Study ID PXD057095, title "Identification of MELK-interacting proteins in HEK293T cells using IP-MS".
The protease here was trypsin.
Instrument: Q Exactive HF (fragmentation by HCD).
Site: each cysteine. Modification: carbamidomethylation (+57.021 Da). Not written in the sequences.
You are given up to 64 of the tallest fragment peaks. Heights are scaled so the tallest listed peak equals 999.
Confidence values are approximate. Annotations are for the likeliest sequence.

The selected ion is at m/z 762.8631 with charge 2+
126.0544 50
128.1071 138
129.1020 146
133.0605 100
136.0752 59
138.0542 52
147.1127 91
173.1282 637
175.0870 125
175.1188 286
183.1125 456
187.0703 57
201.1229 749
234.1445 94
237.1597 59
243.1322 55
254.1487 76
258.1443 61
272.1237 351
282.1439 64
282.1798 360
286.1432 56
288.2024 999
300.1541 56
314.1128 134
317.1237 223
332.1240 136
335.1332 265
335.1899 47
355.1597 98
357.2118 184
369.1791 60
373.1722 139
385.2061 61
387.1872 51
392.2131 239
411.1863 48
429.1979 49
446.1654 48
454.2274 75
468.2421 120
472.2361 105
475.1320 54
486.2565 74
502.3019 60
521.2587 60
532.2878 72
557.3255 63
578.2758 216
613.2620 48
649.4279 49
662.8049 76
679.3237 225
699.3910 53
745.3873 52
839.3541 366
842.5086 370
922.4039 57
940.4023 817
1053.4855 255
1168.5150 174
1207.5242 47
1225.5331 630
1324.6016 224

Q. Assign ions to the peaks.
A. y(1)+ +K = 147.1127; y(2)+ +S = 234.1445; y(3)+ +T = 335.1899; y(4)+ +G = 392.2131; y(5)+ +E = 521.2587; y(6)+ +G = 578.2758; y(7)+ +T = 679.3237; y(8)+ +C = 839.3541; y(9)+ +T = 940.4023; y(10)+ +I = 1053.4855; y(11)+ +D = 1168.5150; y(12)+ +G = 1225.5331; y(13)+ +V = 1324.6016; y(13)++ = 662.8049; b(2)+ +VT = 201.1229; b(4)+ +VG = 357.2118; b(5)+ +D = 472.2361; y(1)-H2O+ = 129.1020; y(12)-H2O+ = 1207.5242; b(2)-H2O+ = 183.1125; b(3)-H2O+ = 282.1798; b(5)-H2O+ = 454.2274; a(2)+ = 173.1282; int(GE) = 187.0703; int(TVG) = 258.1443; int(VGD) = 272.1237; int(TVGD) = 373.1722; int(VGDI) = 385.2061; int(GDIT) = 387.1872

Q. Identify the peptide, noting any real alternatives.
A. VTVGDITCTGEGTSK (99%)